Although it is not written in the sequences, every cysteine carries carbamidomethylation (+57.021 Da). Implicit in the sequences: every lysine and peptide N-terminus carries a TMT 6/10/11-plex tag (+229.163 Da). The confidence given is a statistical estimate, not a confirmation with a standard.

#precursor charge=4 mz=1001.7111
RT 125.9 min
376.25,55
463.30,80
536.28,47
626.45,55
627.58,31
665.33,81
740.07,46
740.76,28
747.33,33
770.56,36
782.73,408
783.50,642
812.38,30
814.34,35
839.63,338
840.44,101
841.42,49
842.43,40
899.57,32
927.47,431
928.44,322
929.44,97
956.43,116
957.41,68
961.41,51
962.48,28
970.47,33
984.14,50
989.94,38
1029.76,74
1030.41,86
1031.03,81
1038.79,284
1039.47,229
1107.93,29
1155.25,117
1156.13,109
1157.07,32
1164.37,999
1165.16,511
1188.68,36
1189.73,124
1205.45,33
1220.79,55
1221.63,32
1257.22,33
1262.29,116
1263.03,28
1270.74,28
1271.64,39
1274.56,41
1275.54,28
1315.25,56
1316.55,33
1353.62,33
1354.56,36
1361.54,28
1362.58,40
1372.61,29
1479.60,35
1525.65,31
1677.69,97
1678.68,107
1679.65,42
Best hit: TGACQDVDECQAIPGLCQGGNCINTVGSFECK
Conf.: 90%
Could also be: n/a
PTMs: only the fixed ones
Chemical formula: C157[13C]8H265N45[15N]2O58S5
Calculated mass: 4002.8044 Da
Error: +2.7 ppm
Explained intensity: 40%
Protein: Fibrillin-1 (FBN1, P35555)
Organism: Homo sapiens
Precursor neutral mass: 4002.815 Da
Order not shown by the fragments: T1-Q5, D6-V7, D8-E9, C10-A12, P14-L16, C17-I23, N24-V26
Assigned peaks: 376.25 -> y1, 536.28 -> y2, 665.33 -> y3, 812.38 -> y4, 899.57 -> y5, 956.43 -> y6, 1270.74 -> y9, 1030.41 -> y16^2+, 1164.37 -> y19^2+, 1220.79 -> y20^2+, 747.33 -> b5, 961.41 -> b7, 1205.45 -> b9, 782.73 -> b12^2+, 1677.69 -> b13, 839.63 -> b13^2+, 1525.65 -> y11-18, 1155.25 -> y19-18^2+, 1107.93 -> b18-18^2+, 957.41 -> y6 iso1, 962.48 -> b7 iso1, 1678.68 -> b13 iso1

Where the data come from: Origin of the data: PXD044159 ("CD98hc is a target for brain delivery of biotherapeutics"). Sample organism: Homo sapiens. Digested with trypsin. Fragment spectra were generated by CID and measured on Orbitrap Fusion. Fragment tolerance: 0.5 m/z.